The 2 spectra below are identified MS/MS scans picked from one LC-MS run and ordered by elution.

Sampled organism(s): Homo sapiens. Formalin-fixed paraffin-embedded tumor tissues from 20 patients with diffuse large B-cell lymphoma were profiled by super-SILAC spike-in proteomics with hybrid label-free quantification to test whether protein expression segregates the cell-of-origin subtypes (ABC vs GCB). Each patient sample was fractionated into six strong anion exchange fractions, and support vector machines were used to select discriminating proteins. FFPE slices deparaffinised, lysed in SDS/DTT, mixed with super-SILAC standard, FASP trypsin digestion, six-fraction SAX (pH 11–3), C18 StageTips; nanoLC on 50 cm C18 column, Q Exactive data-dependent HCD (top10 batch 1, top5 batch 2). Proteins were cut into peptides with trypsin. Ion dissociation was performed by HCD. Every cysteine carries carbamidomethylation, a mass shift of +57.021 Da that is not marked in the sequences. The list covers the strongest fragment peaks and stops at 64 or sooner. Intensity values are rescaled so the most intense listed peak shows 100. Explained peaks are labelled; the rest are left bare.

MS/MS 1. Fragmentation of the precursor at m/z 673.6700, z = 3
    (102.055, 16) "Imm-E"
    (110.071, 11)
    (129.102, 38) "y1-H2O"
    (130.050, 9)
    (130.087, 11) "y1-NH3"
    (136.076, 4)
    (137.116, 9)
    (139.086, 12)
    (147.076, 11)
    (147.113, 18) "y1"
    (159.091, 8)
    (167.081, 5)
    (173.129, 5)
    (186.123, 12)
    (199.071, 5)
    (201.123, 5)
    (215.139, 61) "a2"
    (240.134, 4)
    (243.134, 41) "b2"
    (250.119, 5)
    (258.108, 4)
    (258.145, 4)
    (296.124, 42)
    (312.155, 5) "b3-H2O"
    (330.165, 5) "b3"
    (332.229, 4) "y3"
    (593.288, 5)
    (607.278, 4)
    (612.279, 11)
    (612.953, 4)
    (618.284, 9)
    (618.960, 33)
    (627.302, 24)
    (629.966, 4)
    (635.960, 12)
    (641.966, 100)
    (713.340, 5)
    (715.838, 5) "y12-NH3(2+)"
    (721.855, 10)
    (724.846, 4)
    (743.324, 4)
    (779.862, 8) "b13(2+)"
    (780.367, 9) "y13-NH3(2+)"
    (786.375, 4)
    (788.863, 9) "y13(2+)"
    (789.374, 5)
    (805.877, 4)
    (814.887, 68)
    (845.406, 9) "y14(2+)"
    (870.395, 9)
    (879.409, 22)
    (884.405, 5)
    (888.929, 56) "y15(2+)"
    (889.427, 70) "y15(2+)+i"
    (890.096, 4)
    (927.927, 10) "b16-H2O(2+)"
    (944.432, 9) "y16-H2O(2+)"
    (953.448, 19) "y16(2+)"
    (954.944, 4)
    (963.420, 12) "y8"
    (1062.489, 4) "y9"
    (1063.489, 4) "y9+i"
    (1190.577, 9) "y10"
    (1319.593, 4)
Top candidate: IESLEQEKVDEEEEGKK
Confidence: 0.90
Modified residues: none
Theoretical neutral mass: 2017.9692 Da
From protein: Protein phosphatase 1 regulatory subunit 12A (PPP1R12A, O14974)
Position in protein: 334-350
Neutral mass: 2017.988 Da
Residues the ladder does not order: E5-E7, D10-E13, G15-K16

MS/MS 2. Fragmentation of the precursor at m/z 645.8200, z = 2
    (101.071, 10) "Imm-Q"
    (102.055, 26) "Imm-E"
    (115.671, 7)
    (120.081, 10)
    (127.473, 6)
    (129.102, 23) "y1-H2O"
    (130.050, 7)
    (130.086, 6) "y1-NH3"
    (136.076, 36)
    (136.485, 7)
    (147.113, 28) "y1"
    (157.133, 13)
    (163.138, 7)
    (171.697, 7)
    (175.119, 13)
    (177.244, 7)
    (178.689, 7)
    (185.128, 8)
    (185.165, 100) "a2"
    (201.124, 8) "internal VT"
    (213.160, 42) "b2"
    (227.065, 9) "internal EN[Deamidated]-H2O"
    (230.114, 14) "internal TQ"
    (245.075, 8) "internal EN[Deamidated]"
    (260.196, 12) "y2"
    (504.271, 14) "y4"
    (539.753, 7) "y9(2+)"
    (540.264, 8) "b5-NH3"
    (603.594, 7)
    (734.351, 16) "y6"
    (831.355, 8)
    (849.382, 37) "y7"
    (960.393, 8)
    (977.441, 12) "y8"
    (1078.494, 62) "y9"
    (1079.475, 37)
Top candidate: LVTQDTEN[Deamidated]ELK
Confidence: 0.90
Modified residues: deamidation on N8
Theoretical neutral mass: 1289.6351 Da
Neutral mass: 1289.625 Da
Residues the ladder does not order: L1-V2, T6-E7, N8-E9